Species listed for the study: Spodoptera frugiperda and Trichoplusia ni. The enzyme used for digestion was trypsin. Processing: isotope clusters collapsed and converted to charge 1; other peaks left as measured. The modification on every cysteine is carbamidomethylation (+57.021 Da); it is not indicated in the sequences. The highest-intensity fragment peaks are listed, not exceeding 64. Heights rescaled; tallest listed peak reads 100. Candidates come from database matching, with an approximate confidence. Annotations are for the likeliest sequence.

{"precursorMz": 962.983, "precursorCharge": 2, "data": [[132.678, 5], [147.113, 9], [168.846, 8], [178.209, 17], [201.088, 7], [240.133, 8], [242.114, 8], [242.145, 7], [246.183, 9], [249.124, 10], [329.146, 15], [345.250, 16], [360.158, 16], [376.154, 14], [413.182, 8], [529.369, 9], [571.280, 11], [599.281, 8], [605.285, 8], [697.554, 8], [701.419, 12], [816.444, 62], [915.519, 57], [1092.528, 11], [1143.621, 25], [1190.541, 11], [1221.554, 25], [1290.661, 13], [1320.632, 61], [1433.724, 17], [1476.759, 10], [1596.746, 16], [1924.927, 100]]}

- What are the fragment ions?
  - 147.113: y1 +K
- 246.183: y2 +V
- 345.250: y3 +V
- 529.369: y5 +AL
- 701.419: y7 +GD
- 816.444: y8 +N(deam)
- 915.519: y9 +V
- 1143.621: y11 +EV
- 1290.661: y12 +M(ox)
- 1476.759: y14 +SV
- 360.158: b3-H2O
- 249.124: a2
- 376.154: internal VM(ox)E

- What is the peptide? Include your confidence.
  EFTASVM(ox)EVVN(deam)GDALVVK
Estimated probability: 0.99

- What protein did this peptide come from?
  Staphylococcal nuclease domain-containing protein 1 (LOC113498757, A0A7E5W287, Trichoplusia ni), residues 326 to 343.